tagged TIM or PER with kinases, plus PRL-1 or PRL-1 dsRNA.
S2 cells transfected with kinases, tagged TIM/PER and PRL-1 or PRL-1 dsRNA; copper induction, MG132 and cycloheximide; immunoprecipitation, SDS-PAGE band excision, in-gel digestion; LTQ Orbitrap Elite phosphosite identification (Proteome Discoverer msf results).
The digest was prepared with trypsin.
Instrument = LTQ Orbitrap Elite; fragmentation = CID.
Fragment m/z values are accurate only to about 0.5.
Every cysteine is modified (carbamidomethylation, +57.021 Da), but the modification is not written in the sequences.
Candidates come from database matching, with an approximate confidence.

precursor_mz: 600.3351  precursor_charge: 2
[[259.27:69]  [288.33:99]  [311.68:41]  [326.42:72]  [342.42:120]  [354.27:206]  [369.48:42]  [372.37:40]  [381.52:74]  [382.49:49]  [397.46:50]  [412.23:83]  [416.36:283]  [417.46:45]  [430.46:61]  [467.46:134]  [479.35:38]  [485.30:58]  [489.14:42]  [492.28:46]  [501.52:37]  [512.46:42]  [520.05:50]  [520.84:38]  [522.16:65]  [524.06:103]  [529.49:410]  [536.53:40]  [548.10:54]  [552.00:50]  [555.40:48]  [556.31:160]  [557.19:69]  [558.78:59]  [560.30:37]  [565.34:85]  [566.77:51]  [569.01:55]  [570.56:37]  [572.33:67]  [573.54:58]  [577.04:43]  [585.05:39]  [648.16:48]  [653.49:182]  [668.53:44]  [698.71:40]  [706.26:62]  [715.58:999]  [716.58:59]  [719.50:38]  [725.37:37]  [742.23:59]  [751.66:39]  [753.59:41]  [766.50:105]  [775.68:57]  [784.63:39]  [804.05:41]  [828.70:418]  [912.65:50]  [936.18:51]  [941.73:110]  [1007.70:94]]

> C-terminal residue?
Arginine, written R.

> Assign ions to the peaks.
288.33 y2 | 416.36 y3 | 529.49 y4 | 715.58 y6 | 828.70 y7 | 941.73 y8 | 259.27 b2 | 372.37 b3 | 485.30 b4 | 784.63 b7 | 912.65 b8 | 512.46 y4-NH3 | 354.27 b3-H2O | 467.46 b4-H2O | 653.49 b6-H2O | 766.50 b7-H2O | 1007.70 b9-H2O | 417.46 y3 M+1 | 716.58 y6 M+1

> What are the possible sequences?
1. EEILDALQLR (99%)

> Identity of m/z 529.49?
m/z 529.49 is y4: the last 4 residues (LQLR), charge 1+.

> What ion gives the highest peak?
The peak at m/z 715.58 is assigned to y6, which represents the last 6 residues (DALQLR), charge 1+.

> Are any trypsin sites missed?
There are none.